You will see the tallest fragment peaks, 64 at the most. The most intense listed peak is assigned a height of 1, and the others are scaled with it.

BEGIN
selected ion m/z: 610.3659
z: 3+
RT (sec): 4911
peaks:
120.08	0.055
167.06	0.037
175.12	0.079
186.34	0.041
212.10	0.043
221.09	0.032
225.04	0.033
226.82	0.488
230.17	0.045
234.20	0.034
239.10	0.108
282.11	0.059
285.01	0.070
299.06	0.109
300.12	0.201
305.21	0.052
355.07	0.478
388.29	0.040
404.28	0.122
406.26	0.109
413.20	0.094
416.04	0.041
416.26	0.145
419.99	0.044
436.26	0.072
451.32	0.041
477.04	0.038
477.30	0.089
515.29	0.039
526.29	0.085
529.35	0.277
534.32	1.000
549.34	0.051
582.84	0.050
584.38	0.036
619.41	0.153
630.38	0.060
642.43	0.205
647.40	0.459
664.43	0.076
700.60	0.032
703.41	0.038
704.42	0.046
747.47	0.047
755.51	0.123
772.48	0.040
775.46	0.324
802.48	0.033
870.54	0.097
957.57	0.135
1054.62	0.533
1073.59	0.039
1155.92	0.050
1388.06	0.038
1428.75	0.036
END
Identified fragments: y1 +R (175.12), y4 +VAA (416.26), y5 +I (529.35), y6 +I (642.43), y7 +L (755.51), y8 +D (870.54), y9 +S (957.57), y10 +P (1054.62), b1 +[TMTpro]-T (406.26), b2 +A (477.30), b3 +G (534.32), b4 +L (647.40), b5 +Q (775.46), y11-H2O++ (582.84), y14-H2O++ (703.41), a4 (619.41), a5 (747.47), internal-PSD-H2O (282.11), internal-PSD (300.12), internal-PSDL (413.20), internal-PSDLI (526.29), intact tag (305.21)
Peptide call: [TMTpro]-TAGLQPSDLIIVAAR
Probability correct: 0.99
Close rivals: none
Modifications: a TMTpro tag on the N-terminus
Calculated monoisotopic mass: 1828.0743 Da
Backbone bonds with an ion: 12 of 14
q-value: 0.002
Order not fixed by the main ion series: V12-A14

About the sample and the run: Digestion was done with trypsin. Spectrometer: Orbitrap Fusion Lumos.